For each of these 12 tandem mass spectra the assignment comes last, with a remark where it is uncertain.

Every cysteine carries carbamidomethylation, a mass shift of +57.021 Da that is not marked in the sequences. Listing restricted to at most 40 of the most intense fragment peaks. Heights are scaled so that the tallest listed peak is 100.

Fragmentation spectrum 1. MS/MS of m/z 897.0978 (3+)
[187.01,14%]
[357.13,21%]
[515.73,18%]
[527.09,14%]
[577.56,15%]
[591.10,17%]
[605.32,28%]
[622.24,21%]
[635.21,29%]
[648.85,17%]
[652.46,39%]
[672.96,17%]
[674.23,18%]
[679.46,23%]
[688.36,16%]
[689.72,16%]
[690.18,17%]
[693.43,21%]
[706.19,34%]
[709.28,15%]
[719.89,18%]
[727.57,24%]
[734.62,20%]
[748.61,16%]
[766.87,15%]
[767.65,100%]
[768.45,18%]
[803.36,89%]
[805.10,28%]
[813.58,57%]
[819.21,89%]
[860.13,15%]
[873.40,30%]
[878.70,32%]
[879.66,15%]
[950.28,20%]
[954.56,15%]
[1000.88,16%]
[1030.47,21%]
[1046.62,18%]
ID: not identified
Neutral mass: 2688.272 Da

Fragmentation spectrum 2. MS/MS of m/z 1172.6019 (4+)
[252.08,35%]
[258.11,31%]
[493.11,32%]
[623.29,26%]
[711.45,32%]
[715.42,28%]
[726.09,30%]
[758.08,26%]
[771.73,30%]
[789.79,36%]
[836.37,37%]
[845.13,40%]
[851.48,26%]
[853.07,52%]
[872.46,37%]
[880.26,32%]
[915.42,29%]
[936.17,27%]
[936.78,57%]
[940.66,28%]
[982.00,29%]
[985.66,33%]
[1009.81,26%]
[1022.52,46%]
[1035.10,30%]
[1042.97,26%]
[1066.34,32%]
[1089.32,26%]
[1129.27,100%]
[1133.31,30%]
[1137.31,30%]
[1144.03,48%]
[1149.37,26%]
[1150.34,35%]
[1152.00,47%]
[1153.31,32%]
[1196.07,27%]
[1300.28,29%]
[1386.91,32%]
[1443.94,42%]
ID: unidentified
Neutral mass: 4686.378 Da

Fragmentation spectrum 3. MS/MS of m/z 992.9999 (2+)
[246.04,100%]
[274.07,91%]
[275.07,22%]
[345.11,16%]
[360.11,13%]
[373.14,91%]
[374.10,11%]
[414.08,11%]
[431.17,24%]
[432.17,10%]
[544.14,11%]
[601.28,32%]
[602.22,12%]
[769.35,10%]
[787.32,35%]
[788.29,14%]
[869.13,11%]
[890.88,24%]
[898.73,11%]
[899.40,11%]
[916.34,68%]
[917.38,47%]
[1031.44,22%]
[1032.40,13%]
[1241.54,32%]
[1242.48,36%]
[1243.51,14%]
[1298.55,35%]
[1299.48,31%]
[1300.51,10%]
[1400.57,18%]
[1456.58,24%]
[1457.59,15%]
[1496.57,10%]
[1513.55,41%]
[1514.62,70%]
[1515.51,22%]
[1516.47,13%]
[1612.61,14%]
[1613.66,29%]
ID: no reliable match
Neutral mass: 1983.985 Da

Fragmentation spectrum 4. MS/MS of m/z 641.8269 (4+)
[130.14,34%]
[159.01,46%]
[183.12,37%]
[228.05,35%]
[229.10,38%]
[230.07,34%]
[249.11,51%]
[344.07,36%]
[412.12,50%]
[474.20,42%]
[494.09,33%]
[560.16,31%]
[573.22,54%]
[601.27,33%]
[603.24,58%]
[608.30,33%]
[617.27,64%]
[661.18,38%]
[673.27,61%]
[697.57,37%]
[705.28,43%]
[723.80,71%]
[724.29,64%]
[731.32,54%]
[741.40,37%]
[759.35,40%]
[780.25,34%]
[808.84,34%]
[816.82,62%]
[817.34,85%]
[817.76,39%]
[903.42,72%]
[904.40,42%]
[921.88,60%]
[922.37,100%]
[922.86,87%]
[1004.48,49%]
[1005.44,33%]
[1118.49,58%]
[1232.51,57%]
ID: no confident match
Neutral mass: 2563.278 Da

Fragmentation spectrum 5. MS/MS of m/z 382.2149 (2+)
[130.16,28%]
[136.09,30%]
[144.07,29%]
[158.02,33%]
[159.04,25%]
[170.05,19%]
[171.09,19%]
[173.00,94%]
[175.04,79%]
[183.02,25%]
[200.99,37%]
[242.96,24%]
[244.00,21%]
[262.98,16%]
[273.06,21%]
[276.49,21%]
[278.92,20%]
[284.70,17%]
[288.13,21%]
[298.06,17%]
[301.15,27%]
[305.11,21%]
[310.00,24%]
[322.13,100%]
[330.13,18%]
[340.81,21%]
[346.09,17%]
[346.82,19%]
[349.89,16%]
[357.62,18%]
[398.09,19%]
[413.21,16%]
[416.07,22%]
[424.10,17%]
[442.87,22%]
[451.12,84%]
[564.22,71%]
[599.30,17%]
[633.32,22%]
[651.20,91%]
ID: unknown
Neutral mass: 762.415 Da

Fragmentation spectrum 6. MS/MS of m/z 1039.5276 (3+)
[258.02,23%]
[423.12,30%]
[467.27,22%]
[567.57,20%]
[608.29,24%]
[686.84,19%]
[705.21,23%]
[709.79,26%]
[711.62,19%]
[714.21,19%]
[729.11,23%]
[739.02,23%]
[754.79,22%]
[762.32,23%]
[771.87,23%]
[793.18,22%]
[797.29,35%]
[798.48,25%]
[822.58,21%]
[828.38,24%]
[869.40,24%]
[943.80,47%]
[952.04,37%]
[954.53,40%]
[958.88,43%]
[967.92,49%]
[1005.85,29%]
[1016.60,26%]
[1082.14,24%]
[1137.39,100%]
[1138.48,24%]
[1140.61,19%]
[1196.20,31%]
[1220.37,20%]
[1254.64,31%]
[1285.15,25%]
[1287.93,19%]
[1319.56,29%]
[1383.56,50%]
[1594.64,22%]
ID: unidentified
Neutral mass: 3115.561 Da

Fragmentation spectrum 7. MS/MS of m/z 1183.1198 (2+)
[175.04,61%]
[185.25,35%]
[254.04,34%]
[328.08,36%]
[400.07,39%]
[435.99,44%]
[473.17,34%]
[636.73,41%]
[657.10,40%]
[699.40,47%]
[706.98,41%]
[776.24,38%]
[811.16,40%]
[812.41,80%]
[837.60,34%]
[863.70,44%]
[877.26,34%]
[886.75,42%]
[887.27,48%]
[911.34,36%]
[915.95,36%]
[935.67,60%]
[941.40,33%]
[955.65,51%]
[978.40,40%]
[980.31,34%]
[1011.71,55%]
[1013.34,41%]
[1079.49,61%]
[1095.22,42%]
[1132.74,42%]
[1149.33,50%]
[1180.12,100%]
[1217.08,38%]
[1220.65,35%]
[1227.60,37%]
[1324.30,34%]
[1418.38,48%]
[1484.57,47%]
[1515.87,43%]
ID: no peptide assigned
Neutral mass: 2364.225 Da

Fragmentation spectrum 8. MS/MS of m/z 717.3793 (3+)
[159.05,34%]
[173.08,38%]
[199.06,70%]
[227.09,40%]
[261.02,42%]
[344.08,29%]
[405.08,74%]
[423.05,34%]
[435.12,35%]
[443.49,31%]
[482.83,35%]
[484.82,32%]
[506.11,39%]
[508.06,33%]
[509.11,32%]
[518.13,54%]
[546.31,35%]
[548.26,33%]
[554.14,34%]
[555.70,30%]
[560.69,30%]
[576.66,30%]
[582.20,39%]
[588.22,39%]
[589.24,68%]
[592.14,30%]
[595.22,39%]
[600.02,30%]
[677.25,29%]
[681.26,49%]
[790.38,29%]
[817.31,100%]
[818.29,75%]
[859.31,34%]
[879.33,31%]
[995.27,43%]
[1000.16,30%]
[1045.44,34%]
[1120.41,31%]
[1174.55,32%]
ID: ILLTGYTDVEDLVEAINSGK (0.65); alternatively IILTGYTDVEDLVEAINSGK (0.25)
Mass alone cannot separate the I and L versions.
Neutral mass: 2149.116 Da
Fragment assignments, assuming the first: 199.06 [a2], 227.09 [b2], 405.08 [y4], 518.13 [y5], 588.22 [y11²⁺], 589.24 [y6], 817.31 [y8], 859.31 [b8-H2O], 1045.44 [y10], 1174.55 [y11]

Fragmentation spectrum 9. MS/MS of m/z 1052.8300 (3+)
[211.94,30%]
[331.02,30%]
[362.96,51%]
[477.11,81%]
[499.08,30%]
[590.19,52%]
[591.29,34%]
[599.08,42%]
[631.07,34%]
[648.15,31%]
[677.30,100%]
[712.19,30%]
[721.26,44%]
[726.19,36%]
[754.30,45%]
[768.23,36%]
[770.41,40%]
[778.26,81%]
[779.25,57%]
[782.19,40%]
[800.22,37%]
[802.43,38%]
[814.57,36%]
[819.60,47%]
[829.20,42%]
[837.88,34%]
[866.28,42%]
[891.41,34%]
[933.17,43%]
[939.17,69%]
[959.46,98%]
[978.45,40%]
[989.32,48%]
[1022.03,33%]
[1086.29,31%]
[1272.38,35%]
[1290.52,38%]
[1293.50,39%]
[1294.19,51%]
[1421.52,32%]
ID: KFVTNYQSSFSMNTDINNSSLTSINSEK (0.90)
PTMs: none
Theoretical neutral mass: 3155.4717 Da
Intensity explained: 31%
Protein match: Sulfite reductase [ferredoxin] (Tery_3544, Q10YP3)
Taxon: Trichodesmium erythraeum
Neutral mass: 3155.468 Da
Fragment assignments: 362.96 [y3], 477.11 [y4], 590.19 [y5 or b5], 677.30 [y6], 768.23 [b13²⁺], 778.26 [y7], 891.41 [y8], 978.45 [y9], 989.32 [b17²⁺], 1293.50 [y12]

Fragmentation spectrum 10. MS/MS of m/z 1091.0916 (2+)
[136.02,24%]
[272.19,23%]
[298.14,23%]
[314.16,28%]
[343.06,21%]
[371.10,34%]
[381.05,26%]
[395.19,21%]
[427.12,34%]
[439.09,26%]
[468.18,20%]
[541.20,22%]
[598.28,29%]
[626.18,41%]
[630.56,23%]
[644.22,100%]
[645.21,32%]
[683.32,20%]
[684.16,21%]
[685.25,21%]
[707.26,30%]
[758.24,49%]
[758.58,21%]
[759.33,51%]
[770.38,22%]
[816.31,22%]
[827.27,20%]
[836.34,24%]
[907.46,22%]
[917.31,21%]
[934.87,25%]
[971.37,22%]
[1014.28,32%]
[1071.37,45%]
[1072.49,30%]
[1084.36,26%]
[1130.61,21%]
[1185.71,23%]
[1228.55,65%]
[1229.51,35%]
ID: AVAEIAQLSNLTLVNPEEAAK (0.90)
PTMs: none
Theoretical neutral mass: 2180.1689 Da
Intensity explained: 33%
Protein match: DSH-like (Tery_3461, Q10YX1)
Taxon: Trichodesmium erythraeum
Neutral mass: 2180.169 Da
Fragment assignments: 272.19 [y3-NH3], 343.06 [a4], 371.10 [b4], 626.18 [y6-H2O], 644.22 [y6], 645.21 [y6 iso1], 683.32 [b7], 758.24 [y7], 1071.37 [y10], 1072.49 [y10 iso1]

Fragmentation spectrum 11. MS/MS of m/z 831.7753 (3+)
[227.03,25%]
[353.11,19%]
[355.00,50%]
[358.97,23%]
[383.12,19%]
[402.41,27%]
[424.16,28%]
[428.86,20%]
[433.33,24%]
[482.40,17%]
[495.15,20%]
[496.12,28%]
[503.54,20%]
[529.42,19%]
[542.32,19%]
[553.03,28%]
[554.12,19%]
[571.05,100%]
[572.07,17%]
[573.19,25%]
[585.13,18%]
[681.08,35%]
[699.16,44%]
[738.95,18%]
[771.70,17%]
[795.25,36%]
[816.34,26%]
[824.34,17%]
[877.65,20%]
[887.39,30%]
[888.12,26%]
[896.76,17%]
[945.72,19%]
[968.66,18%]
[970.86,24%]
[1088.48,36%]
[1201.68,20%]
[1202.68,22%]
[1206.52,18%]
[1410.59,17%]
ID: [Gln->pyro-Glu]-QDQDTQIALSPLISLADEIAQIK (0.90)
PTMs: cyclisation to pyroglutamate on the N-terminus
Theoretical neutral mass: 2492.3010 Da
Intensity explained: 46%
Protein match: phosphoglucomutase (alpha-D-glucose-1,6-bisphosphate-dependent) (Tery_1084, Q116X2)
Taxon: Trichodesmium erythraeum
Neutral mass: 2492.304 Da
Fragment assignments: 227.03 [b2], 355.00 [b3], 542.32 [b10²⁺], 553.03 [b5-H2O], 571.05 [b5], 572.07 [b5 iso1], 681.08 [b6-H2O], 699.16 [b6], 795.25 [b7-NH3 or b15-H2O²⁺], 816.34 [y7], 887.39 [y8], 888.12 [b17-H2O²⁺], 896.76 [b17²⁺], 1410.59 [y13]

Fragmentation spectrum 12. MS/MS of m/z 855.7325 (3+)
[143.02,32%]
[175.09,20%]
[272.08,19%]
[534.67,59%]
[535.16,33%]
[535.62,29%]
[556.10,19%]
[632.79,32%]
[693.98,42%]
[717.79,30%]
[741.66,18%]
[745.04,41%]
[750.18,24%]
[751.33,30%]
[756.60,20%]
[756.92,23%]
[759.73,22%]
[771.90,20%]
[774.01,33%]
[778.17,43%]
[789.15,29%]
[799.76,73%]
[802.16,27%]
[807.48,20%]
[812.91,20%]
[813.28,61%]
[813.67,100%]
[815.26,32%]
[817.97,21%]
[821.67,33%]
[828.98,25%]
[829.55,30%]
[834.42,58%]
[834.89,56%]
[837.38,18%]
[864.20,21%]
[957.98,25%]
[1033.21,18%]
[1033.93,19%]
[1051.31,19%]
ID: GITM[Oxidation]GFVDLM[Oxidation]REDHVEQDRER (0.90)
PTMs: oxidation on M4 and oxidation on M10
Theoretical neutral mass: 2564.1748 Da
Intensity explained: 13%
Neutral mass: 2564.176 Da
Fragment assignments: 143.02 [a2], 175.09 [y1], 272.08 [b3], 534.67 [y8²⁺], 817.97 [b14²⁺], 837.38 [b8]

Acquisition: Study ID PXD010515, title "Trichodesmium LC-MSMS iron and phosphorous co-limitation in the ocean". Organism: Trichodesmium erythraeum IMS101. Recorded for this sample: strain: IMS101. Peptides were generated by digestion with trypsin. Spectra were acquired on Orbitrap Fusion. MS2 resolution: low (0.5 m/z tolerance).